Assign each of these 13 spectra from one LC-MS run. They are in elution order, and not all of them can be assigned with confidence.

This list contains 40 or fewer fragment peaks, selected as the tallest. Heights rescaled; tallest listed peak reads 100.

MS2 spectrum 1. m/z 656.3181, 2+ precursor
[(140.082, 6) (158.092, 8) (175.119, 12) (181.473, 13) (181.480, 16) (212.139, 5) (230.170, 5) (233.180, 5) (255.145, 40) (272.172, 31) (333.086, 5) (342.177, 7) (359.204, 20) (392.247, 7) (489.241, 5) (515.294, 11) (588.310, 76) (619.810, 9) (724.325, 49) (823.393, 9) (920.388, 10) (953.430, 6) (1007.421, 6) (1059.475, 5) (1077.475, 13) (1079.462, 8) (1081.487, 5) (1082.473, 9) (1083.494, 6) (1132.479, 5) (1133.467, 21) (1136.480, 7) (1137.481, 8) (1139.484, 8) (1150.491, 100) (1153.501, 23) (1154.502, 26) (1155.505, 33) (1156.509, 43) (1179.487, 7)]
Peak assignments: -
Possible peptides: none found
Neutral mass: 1310.622 Da

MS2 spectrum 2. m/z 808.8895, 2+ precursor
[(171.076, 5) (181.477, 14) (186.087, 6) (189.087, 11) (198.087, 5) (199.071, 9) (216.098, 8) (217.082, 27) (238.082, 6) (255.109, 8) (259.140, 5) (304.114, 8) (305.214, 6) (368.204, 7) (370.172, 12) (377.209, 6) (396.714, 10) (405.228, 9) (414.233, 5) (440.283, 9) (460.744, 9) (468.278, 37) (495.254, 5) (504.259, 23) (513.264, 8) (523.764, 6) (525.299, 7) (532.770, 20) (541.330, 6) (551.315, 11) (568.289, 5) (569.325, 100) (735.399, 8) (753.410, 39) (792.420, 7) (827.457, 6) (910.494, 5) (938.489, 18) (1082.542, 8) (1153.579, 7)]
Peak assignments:
569.325	b2
753.410	b4
468.278	b1
217.082	y2-H2O
938.489	b6
370.172	int. PSGQ
551.315	b2-H2O
440.283	a1
216.098	int. QS
1082.542	b8
735.399	b4-H2O
304.114	y3-H2O
1153.579	b9
792.420	b5-H2O
541.330	a2
186.087	int. GQ
305.214	tag ion
910.494	a6
198.087	int. QS-H2O
Possible peptides:
* (tmtpro)-YTPSGQSGAAASES (confidence 90%)
Mods: a TMTpro tag on the N-terminus | Elemental formula: C61[13C]7H106N16[15N]2O27 | Mass error: -0.4 ppm | Neutral mass: 1615.764 Da

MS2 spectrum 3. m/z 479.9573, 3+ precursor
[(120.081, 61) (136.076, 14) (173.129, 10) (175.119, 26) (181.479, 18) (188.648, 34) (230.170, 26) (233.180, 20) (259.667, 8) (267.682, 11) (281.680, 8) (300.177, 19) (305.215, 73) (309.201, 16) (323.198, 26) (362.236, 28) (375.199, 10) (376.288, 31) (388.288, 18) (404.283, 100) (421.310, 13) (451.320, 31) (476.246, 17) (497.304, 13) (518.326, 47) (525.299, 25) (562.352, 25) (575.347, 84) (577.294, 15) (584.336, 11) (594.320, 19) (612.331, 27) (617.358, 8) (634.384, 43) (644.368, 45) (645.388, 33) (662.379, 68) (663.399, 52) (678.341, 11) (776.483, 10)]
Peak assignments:
404.283	b1
575.347	b3
305.215	tag ion
662.379	b4
663.399	y3
518.326	b2
644.368	b4-H2O
634.384	a4
645.388	y3-H2O
451.320	y1
376.288	a1
323.198	y3-H2O^2
267.682	y2^2
776.483	y4
Possible peptides:
* (tmtpro)-VNGSLET(-h2o)K(tmtpro) (confidence 85%)
* (tmtpro)-VNGSLE(-h2o)TK(tmtpro) (confidence 5%)
The fragments leave the site open.
Mods: a TMTpro tag on the N-terminus, dehydration on T7 and a TMTpro tag on K8 | Elemental formula: C51[13C]14H110N12[15N]4O19 | Mass error: +1.1 ppm | Neutral mass: 1436.850 Da

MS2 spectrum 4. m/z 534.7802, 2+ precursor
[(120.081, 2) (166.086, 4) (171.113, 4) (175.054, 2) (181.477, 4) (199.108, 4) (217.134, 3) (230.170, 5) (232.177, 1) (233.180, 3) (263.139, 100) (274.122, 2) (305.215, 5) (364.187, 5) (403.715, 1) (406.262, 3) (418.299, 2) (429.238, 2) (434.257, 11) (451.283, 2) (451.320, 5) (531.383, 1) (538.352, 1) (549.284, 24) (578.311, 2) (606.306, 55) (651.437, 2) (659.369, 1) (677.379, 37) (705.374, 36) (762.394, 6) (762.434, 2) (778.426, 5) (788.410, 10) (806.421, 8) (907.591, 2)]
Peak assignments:
263.139	y2
606.306	b3
677.379	a4
705.374	b4
549.284	b2
434.257	b1
788.410	b5-H2O
806.421	b5
305.215	tag ion
778.426	a5
364.187	y3
171.113	int. TP-CO
166.086	y1
199.108	int. TP
406.262	a1
120.081	immonium F
578.311	a3
Possible peptides:
* (tmtpro)-EDGVTPF (confidence 99%)
Mods: a TMTpro tag on the N-terminus | Elemental formula: C42[13C]7H74N8[15N]2O16 | Mass error: -0.1 ppm | Neutral mass: 1067.546 Da

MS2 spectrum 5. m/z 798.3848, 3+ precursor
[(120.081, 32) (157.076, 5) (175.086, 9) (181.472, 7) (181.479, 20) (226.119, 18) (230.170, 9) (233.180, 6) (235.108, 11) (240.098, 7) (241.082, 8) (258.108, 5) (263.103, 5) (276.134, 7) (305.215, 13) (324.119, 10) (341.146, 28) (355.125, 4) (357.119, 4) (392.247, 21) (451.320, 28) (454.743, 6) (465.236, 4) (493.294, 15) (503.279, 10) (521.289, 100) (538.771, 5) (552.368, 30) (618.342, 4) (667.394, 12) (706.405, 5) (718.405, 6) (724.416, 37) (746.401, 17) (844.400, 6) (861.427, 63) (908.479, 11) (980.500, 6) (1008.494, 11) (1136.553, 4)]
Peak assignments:
521.289	b2
861.427	b5
724.416	y4
120.081	immonium F
552.368	y2
341.146	int. PQD
451.320	y1
392.247	b1
226.119	int. PQ
746.401	b4
493.294	a2
305.215	tag ion
667.394	y3
235.108	int. DF-CO
1008.494	b6
908.479	y5-H2O
503.279	b2-H2O
276.134	int. FQ
240.098	int. QE-H2O
980.500	a6
718.405	a4
844.400	b5-NH3
454.743	y5-H2O^2
258.108	int. QE
706.405	y4-H2O
263.103	int. DF
618.342	b3
1136.553	b7
Possible peptides:
* (tmtpro)-SEPQDFQEDSW(ox)GDTK(tmtpro) (confidence 70%)
Neutral mass: 2392.133 Da

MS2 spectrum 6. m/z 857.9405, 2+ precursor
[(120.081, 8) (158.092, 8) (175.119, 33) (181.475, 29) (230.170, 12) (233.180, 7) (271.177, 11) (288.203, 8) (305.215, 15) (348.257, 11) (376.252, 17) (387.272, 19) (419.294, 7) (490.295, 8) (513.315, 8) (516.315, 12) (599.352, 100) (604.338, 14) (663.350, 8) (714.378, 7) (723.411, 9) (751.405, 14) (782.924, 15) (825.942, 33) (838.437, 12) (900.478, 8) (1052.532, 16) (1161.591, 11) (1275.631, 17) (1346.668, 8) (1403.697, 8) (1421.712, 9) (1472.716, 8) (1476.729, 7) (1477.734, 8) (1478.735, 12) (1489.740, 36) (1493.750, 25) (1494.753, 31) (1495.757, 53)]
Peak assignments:
599.352	y5-CH4SO
175.119	y1
825.942	parent-CH4SO^2
387.272	y3
376.252	b1
1275.631	y12-CH4SO
1052.532	b8
305.215	tag ion
751.405	b5
604.338	b4
838.437	b6
516.315	y4
348.257	a1
271.177	y2-NH3
1161.591	y11-CH4SO
723.411	a5
158.092	y1-NH3
663.350	y5
288.203	y2
490.295	b2
120.081	immonium F
900.478	y8-CH4SO
714.378	y6-CH4SO
Possible peptides:
* (tmtpro)-ANGGFSVDM(ox)EVLR (confidence 99%)
Mods: a TMTpro tag on the N-terminus and oxidation on M9 | Elemental formula: C67[13C]7H120N18[15N]2O24S | Mass error: -0.9 ppm | Neutral mass: 1713.866 Da

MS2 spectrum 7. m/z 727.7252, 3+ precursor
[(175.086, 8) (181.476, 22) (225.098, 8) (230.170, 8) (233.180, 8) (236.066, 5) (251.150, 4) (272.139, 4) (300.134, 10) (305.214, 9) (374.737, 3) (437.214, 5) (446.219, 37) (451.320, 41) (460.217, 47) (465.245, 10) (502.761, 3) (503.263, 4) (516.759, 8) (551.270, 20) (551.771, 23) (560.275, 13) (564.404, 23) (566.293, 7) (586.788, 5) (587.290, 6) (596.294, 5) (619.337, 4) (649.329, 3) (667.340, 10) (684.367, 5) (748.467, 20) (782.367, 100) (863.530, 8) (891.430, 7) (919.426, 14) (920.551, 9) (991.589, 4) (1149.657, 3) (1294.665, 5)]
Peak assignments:
782.367	b4
460.217	b5^2
451.320	y1
564.404	y2
551.771	b7-H2O^2 iso1
748.467	y3-H2O
551.270	b7-H2O^2
919.426	b5
560.275	b7^2
667.340	b3
465.245	b1
300.134	int. PW(ox)
920.551	y5
305.214	tag ion
516.759	b6^2
863.530	y4
566.293	b2
891.430	a5
587.290	b8-H2O^2 iso1
586.788	b8-H2O^2
272.139	int. PW(ox)-CO
251.150	int. HI
991.589	y6
1149.657	y8
649.329	b3-H2O
Possible peptides:
* (tmtpro)-C(cam)TTDHISAAGPW(ox)LK(tmtpro) (confidence 65%)
* (tmtpro)-C(cam)TTDHISAAGP(ox)WLK(tmtpro) (confidence 10%)
The fragments leave the site open.
Neutral mass: 2180.154 Da

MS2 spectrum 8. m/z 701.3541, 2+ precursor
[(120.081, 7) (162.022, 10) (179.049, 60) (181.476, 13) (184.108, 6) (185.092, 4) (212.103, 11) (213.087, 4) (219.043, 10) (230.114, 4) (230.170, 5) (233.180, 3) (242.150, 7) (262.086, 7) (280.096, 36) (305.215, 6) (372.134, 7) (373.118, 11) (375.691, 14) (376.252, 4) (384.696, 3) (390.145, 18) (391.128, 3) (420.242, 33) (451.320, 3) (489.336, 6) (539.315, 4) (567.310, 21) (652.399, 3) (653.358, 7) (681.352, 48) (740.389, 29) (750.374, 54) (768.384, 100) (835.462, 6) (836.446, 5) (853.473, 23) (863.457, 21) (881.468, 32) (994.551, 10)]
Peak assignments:
768.384	b4
179.049	y1
750.374	b4-H2O
681.352	b3
280.096	y2
420.242	b1
881.468	b5
740.389	a4
853.473	a5
863.457	b5-H2O
567.310	b2
390.145	y3-H2O
212.103	int. QT-H2O
994.551	b6
262.086	y2-H2O
653.358	a3
242.150	int. IQ
120.081	immonium F
305.215	tag ion
539.315	a2
230.114	int. QT
391.128	y3-NH3
Possible peptides:
* (tmtpro)-DFNSIIQTC(cam) (confidence 99%)
Mods: a TMTpro tag on the N-terminus and carbamidomethylation on C9 | Elemental formula: C54[13C]7H97N13[15N]2O20S | Mass error: +0.4 ppm | Neutral mass: 1400.694 Da

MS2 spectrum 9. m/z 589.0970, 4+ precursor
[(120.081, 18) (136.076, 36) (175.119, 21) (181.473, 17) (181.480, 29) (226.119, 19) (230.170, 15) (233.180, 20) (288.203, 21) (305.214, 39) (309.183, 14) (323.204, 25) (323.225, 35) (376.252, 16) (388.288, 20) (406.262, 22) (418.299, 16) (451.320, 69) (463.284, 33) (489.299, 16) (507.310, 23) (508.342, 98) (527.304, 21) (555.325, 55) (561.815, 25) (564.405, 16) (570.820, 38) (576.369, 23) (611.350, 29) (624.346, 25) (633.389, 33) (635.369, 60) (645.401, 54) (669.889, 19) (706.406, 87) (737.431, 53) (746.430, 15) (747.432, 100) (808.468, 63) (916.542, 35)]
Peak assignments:
508.342	y2
706.406	b4
451.320	y1
635.369	b3
645.401	y3
305.214	tag ion
570.820	b8^2
916.542	b6
611.350	b9-H2O^2
561.815	b8-H2O^2
323.204	y3^2
507.310	b2
406.262	b1
527.304	b7^2
669.889	b10^2
489.299	b2-H2O
Possible peptides:
* (tmtpro)-TTQAPLHSVVQQLHGK(tmtpro) with an M+1 precursor (confidence 99%)
Mods: a TMTpro tag on the N-terminus and a TMTpro tag on K16 | Elemental formula: C92[13C]14H176N26[15N]4O29 | Neutral mass: 2352.359 Da (M+1 peak)

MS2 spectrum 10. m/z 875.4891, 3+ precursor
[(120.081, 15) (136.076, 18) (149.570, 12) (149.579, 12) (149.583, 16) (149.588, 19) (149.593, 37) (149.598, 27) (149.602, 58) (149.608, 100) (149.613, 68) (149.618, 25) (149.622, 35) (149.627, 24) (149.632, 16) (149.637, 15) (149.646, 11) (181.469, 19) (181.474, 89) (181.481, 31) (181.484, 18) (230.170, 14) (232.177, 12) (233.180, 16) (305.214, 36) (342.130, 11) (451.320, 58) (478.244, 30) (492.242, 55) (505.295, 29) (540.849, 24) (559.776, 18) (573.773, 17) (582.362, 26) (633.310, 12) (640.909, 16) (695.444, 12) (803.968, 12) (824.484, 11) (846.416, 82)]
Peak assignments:
451.320	y1
305.214	tag ion
582.362	y2
540.849	b4^2
640.909	b6^2
695.444	y3
824.484	y4
Possible peptides:
* (tmtpro)-K(tmtpro)LTELSM(ox)QDEELMK(tmtpro) with an M+1 precursor (confidence 90%)
Mods: a TMTpro tag on the N-terminus, a TMTpro tag on K1, oxidation on M7 and a TMTpro tag on K14 | Elemental formula: C95[13C]21H198N20[15N]6O36S2 | Neutral mass: 2623.445 Da (M+1 peak)

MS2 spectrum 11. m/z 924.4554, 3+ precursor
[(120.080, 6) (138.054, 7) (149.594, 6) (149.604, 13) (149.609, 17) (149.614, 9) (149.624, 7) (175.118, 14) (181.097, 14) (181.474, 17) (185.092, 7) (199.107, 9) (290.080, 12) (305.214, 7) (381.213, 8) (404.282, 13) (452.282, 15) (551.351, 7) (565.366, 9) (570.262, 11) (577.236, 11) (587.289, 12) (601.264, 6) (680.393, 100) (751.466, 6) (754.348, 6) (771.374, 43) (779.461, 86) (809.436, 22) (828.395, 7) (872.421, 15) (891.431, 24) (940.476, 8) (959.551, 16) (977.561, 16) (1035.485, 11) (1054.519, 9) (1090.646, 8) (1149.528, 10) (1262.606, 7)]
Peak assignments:
680.393	b3
891.431	y7
809.436	b4
175.118	y1
404.282	b1
577.236	y4-NH3
1054.519	b6
940.476	b5
1262.606	y10
305.214	tag ion
551.351	b2
120.080	immonium F
Possible peptides:
* (tmtpro)-VFEEMNVDLQEELPSLW(diox)NSR (confidence 40%)
Neutral mass: 2770.344 Da

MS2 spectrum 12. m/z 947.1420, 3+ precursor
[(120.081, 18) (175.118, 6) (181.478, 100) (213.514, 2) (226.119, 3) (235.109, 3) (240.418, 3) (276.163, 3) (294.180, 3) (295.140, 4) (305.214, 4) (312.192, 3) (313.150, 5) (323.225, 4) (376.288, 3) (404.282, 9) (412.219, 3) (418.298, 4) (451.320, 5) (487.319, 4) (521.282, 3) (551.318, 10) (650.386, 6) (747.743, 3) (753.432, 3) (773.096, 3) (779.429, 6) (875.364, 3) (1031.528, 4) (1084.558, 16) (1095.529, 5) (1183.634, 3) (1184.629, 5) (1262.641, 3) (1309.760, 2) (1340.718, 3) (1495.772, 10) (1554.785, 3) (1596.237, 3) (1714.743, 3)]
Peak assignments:
120.081	immonium F
1084.558	y9
1495.772	y13
551.318	b2
404.282	b1
650.386	b3
175.118	y1
779.429	b4
1095.529	b7
313.150	int. PSQ
1184.629	y10 iso1
295.140	int. PSQ-H2O
487.319	b2-CH4SO
305.214	tag ion
1031.528	b7-CH4SO
1183.634	y10
376.288	a1
412.219	int. PSQV
Possible peptides:
* (tmtpro)-VM(ox)VENSDFTPSQVGC(cam)LFTFLAR with an M+1 precursor (confidence 90%)
Mods: a TMTpro tag on the N-terminus, oxidation on M2 and carbamidomethylation on C15 | Elemental formula: C120[13C]7H197N29[15N]2O38S2 | Neutral mass: 2838.404 Da (M+1 peak)

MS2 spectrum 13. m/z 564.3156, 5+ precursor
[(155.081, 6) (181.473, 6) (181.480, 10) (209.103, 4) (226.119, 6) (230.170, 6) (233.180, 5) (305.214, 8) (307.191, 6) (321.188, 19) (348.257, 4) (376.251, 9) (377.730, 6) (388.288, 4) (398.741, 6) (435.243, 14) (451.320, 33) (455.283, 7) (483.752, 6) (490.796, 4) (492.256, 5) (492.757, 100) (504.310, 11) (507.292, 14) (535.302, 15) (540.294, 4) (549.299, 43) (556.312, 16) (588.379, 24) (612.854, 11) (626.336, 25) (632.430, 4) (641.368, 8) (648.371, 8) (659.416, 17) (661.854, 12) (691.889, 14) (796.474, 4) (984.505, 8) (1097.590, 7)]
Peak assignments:
492.757	b7^2
549.299	b8^2
451.320	y1
626.336	b10^2
588.379	y2
321.188	b4^2
659.416	y3
556.312	y7^2
435.243	b6^2
691.889	y10^2
661.854	b11^2
612.854	y8^2
504.310	b3
376.251	b1
305.214	tag ion
641.368	b4
984.505	b7
648.371	y9^2
455.283	y5^2
1097.590	b8
398.741	y4^2
226.119	int. PGA
377.730	b5^2
155.081	int. PG
483.752	b7-H2O^2
209.103	int. HA
796.474	y4
540.294	b8-H2O^2
348.257	a1
Possible peptides:
* (tmtpro)-AAGHLDDLPGALSALSDLHAHK(tmtpro) (confidence 99%)
Mods: a TMTpro tag on the N-terminus and a TMTpro tag on K22 | Elemental formula: C112[13C]14H203N31[15N]4O37 | Mass error: -0.5 ppm | Neutral mass: 2816.542 Da

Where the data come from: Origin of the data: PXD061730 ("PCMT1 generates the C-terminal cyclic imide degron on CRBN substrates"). Species in the dataset: Homo sapiens and Mus musculus. The sample: run type: fraction series; material: hippocampus; tmt channels: wild type and Crbn knockout mice (4 each); fraction: 7. Proteolysis was carried out with trypsin. Fragmentation was carried out by HCD, with Orbitrap Eclipse as the instrument.